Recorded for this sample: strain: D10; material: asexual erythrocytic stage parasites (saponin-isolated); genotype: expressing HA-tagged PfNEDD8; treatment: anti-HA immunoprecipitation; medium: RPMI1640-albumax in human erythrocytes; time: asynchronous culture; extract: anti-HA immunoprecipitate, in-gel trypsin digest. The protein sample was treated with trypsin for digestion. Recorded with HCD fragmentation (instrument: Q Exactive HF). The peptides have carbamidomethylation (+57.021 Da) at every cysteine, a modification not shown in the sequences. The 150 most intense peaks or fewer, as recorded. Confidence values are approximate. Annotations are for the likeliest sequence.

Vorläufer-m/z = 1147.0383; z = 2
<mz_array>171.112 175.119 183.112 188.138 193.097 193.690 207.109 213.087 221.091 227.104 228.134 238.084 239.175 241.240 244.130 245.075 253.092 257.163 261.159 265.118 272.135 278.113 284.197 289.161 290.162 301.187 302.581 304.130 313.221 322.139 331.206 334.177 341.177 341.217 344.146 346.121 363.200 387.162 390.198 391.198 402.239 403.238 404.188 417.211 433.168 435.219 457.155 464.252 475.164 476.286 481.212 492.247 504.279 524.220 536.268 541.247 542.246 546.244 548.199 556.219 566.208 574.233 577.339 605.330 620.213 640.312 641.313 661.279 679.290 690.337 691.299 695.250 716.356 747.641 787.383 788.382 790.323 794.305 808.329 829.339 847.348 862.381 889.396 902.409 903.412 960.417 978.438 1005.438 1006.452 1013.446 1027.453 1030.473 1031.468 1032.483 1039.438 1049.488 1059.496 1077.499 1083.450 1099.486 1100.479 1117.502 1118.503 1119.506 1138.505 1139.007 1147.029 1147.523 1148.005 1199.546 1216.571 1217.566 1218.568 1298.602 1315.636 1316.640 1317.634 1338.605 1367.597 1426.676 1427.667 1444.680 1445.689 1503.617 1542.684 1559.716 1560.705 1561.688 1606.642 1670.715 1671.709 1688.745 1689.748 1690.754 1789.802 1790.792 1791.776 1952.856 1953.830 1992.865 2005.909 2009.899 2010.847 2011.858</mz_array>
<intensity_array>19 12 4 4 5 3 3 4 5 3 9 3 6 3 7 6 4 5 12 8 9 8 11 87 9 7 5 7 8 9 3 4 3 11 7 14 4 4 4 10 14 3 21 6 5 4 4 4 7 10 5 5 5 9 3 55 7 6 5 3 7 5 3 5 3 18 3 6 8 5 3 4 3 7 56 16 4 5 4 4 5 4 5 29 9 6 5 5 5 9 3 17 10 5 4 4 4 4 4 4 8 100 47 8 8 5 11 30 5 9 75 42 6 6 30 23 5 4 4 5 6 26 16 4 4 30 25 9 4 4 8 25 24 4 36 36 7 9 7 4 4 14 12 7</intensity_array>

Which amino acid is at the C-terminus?
R, that is, arginine.

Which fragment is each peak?
175.12: y(1)
289.16: y(2)
404.19: y(3)
541.25: y(4)
640.31: y(5)
787.38: y(6)
902.41: y(7)
1030.47: y(8)
1117.50: y(9)
1216.57: y(10)
1315.64: y(11)
1444.68: y(12)
1559.72: y(13)
1688.75: y(14)
1789.80: y(15)
1952.86: y(16)
2009.90: y(17)
1005.44: y(17)(2+)
171.11: b(2)
284.20: b(3)
341.22: b(4)
504.28: b(5)
605.33: b(6)
978.44: b(9)
1077.50: b(10)
272.14: y(2)-NH3
387.16: y(3)-NH3
524.22: y(4)-NH3
1013.45: y(8)-NH3
1099.49: y(9)-H2O
1100.48: y(9)-NH3
1199.55: y(10)-NH3
1298.60: y(11)-NH3
1426.68: y(12)-H2O
1427.67: y(12)-NH3
1542.68: y(13)-NH3
1671.71: y(14)-NH3
1992.87: y(17)-NH3
716.36: b(7)-H2O
1059.50: b(10)-H2O
313.22: a(4)
476.29: a(5)
193.10: GY-CO internal
221.09: GY internal
245.08: ED internal
253.09: HD internal
265.12: YT internal
304.13: GYT-H2O internal
322.14: GYT internal
334.18: LGY internal
344.15: DEV internal
346.12: TED internal
475.16: TEDE internal
290.16: y(2) iso1
542.25: y(4) iso1
641.31: y(5) iso1
788.38: y(6) iso1
903.41: y(7) iso1
1031.47: y(8) iso1
1118.50: y(9) iso1
1119.51: y(9) iso2
1217.57: y(10) iso1
1218.57: y(10) iso2
1316.64: y(11) iso1
1317.63: y(11) iso2
1445.69: y(12) iso1
1689.75: y(14) iso1
1690.75: y(14) iso2
1790.79: y(15) iso1

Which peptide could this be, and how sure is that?
- GILGYTEDEVVSQDFVHDNR - firm

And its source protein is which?
Glyceraldehyde-3-phosphate dehydrogenase (Q8T6B1), residues 275 to 294; the same sequence is also encoded elsewhere (other genes: 1).

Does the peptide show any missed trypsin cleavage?
No missed sites.